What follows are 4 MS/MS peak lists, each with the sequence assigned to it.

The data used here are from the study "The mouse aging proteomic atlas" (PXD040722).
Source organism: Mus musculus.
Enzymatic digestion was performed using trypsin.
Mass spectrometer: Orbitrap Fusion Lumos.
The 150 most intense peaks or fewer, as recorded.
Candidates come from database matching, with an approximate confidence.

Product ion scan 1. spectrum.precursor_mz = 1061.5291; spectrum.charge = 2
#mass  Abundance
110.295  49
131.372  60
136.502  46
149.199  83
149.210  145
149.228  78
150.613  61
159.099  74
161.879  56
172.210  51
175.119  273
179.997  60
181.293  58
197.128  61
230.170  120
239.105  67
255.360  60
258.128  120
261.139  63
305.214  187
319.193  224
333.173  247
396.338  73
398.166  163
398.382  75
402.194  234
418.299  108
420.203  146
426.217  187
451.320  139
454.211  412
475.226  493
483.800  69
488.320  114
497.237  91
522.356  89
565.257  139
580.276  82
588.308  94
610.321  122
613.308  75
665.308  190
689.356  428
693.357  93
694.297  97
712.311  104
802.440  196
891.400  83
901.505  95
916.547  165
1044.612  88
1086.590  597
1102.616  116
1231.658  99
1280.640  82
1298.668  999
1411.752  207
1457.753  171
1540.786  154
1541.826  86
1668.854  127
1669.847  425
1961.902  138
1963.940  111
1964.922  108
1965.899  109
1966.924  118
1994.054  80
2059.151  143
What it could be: {"[+304.2071]-C[+45.9877]PNPEEGESVLELSLR": 0.90}
From protein: Glucose 1,6-bisphosphate synthase (Pgm2l1, Q8CAA7)
Protein positions: 303-318
Ion assignments: 454.21 b1; 175.12 y1; 665.31 b3; 426.22 a1; 305.21 tag ion; 1457.75 y13; 916.55 y8; 1668.85 y15; 1102.62 y10; 488.32 y4; 1231.66 y11; 891.40 b5

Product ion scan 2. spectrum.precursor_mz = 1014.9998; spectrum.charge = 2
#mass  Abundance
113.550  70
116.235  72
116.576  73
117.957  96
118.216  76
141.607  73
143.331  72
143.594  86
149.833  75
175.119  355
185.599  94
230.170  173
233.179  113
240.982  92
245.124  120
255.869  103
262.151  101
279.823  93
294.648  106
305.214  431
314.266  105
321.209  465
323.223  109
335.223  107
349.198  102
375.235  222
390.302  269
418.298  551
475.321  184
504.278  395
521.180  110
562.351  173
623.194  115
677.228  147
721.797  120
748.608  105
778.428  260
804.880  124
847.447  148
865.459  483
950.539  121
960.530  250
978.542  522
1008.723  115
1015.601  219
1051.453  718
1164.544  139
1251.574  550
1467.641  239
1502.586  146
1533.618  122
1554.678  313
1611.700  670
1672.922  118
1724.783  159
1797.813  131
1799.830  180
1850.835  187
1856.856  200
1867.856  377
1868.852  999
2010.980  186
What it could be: {"[+304.2071]-LGSSESLPC[+45.9877]TAEELSR": 0.90}
From protein: Serine/threonine-protein kinase D2 (Prkd2, Q8BZ03)
Protein positions: 209-224
Ion assignments: 1051.45 y9; 1611.70 y15; 418.30 b1; 1251.57 y11; 978.54 b7; 865.46 b6; 305.21 tag ion; 504.28 y4; 175.12 y1; 1554.68 y14; 390.30 a1; 778.43 b5; 960.53 b7-H2O; 1467.64 y13; 375.24 y3; 475.32 b2; 562.35 b3; 847.45 b6-H2O; 677.23 int. PC[+45.9877]TAEE; 1164.54 y10; 245.12 y2-NH3; 262.15 y2

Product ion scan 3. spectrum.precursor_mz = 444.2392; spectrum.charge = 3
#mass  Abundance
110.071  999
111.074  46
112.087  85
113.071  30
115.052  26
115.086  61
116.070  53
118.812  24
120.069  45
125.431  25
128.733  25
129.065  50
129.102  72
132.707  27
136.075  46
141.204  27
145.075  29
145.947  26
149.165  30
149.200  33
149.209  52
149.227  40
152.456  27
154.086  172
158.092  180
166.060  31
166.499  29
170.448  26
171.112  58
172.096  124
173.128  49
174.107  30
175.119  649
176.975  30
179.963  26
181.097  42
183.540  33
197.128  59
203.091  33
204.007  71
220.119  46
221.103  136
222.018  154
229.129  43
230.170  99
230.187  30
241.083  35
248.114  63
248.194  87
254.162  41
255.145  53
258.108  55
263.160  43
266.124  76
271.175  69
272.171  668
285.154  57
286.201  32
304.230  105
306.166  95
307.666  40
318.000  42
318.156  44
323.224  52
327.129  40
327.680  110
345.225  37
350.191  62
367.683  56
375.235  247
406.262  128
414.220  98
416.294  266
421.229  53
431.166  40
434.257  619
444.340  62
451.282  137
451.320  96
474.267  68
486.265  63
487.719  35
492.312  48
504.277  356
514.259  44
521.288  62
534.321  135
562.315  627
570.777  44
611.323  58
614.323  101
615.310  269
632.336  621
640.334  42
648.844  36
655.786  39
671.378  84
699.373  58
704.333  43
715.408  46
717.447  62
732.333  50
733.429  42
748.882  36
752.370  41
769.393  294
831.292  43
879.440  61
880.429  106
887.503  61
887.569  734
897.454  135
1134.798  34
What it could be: {"[+304.2071]-EQHQESLR": 0.99}
Calculated mass: 1329.6962 Da
Precursor error: -0.3 ppm
Intensity explained: 51%
From protein: Nestin (Nes, Q6P5H2)
Protein positions: 1208-1215
Ion assignments: 110.07 imm. H; 175.12 y1; 562.32 b2; 632.34 y5; 434.26 b1; 504.28 y4; 769.39 y6; 615.31 y5-NH3; 375.24 y3; 158.09 y1-NH3; 534.32 a2; 897.45 y7; 406.26 a1; 880.43 y7-NH3; 614.32 y5-H2O; 414.22 b4 2+; 112.09 imm. R-NH3; 671.38 a3; 266.12 int. QH; 271.18 y2-NH3; 486.27 y4-H2O; 350.19 b3 2+; 879.44 y7-H2O; 699.37 b3; 258.11 int. QE; 111.07 imm. H iso1; 752.37 y6-NH3; 307.67 y5-H2O 2+

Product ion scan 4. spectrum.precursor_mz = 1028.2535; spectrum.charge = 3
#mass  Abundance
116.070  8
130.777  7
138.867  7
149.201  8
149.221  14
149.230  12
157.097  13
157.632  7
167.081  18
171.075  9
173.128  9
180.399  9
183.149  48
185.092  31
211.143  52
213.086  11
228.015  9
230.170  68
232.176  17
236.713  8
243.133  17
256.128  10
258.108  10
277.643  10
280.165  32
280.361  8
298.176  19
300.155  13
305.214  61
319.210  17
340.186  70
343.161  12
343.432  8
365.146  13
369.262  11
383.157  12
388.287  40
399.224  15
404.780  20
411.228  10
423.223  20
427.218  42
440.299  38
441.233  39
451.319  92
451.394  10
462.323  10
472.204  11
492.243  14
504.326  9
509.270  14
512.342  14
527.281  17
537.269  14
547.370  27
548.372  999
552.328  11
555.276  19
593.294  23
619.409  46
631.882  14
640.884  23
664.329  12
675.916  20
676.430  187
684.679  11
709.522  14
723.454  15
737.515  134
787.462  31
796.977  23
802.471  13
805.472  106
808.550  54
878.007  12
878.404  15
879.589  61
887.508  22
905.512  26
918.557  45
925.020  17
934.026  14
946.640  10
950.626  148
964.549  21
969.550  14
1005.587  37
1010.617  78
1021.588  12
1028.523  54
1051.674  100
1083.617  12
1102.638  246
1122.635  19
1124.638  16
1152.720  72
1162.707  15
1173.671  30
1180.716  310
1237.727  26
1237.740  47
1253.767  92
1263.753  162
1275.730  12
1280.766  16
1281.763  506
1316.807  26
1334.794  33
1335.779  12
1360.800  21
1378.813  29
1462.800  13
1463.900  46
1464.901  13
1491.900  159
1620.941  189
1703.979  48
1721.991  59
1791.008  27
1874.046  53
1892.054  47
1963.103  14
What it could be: {"[+304.2071]-K[+304.2071]AAATETPIETSTAPSLEGAPK[+304.2071]": 0.99}
Calculated mass: 3081.7379 Da
Precursor error: +0.2 ppm
Intensity explained: 79%
From protein: Nascent polypeptide-associated complex subunit alpha, muscle-specific form (Naca, P70670)
Protein positions: 1680-1701
Ion assignments: 548.37 y2; 1281.76 b7; 1180.72 b6; 1102.64 y8; 1620.94 b10; 676.43 y4; 1263.75 b7-H2O; 1491.90 b9; 950.63 b4; 737.52 b1; 805.47 y5; 1051.67 b5; 1253.77 a7; 451.32 y1; 1152.72 a6; 340.19 int. PIE; 879.59 b3; 305.21 tag ion; 1721.99 b11; 808.55 b2; 211.14 int. PI; 1703.98 b11-H2O; 183.15 int. PI-CO; 1892.05 b13-H2O; 1463.90 a9; 619.41 y3; 918.56 y6; 427.22 int. PSLE; 441.23 int. ETPI; 440.30 b3 2+; 1005.59 y7; 280.17 int. PSL-H2O; 787.46 y5-H2O; 185.09 int. PS; 1173.67 y9; 1378.81 b8; 1791.01 b12-H2O; 1360.80 b8-H2O; 404.78 b2 2+; 555.28 int. PSLEGA; 298.18 int. PSL; 167.08 int. PS-H2O; 243.13 int. IE; 1162.71 b6-H2O; 709.52 a1; 1963.10 b14-H2O; 1464.90 a9 iso1; 1462.80 y12; 300.16 int. LEG; 157.10 int. PS-CO; 369.26 b1 2+; 256.13 int. APS; 258.11 int. EGA